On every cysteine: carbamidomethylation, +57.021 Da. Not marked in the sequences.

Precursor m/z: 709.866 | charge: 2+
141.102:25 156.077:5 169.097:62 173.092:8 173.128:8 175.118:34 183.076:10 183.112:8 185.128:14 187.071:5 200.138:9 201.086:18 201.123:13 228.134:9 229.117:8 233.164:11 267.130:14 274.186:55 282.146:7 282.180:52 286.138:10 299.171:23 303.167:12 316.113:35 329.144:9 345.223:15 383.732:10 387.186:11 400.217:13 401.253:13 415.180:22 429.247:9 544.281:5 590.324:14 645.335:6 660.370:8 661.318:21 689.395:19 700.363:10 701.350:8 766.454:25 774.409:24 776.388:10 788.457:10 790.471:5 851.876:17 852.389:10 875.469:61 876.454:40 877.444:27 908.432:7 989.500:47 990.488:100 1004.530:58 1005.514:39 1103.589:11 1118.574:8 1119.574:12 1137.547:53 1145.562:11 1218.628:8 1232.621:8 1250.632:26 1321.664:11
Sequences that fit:
1. PALFN[Deamidated]TISQGDVR (99%)
Modified residues: deamidation on N5 | Theoretical neutral mass: 1417.7201 Da | Cleavages seen: 9 of 12 | Precursor neutral mass: 1417.717 Da
Matched peaks: 175.118 y1, 274.186 y2, 661.318 y6, 774.409 y7, 875.469 y8, 990.488 y9, 1137.547 y10, 1250.632 y11, 1321.664 y12, 169.097 b2, 282.180 b3, 429.247 b4, 544.281 b5, 645.335 b6, 1145.562 b11, 1232.621 y11-H2O, 141.102 a2, 401.253 a4, 701.350 precursor-NH3++, 173.128 internal IS-CO, 183.112 internal IS-H2O, 185.128 internal AL, 201.123 internal IS

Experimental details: Sample: Homo sapiens. Recorded for this sample: run type: fraction series; strain: Jurkat; material: cell lysate; extract: ubiquitinated peptides (COFRADIC enrichment); method: Q Exactive. The experiment used HCD for fragmentation.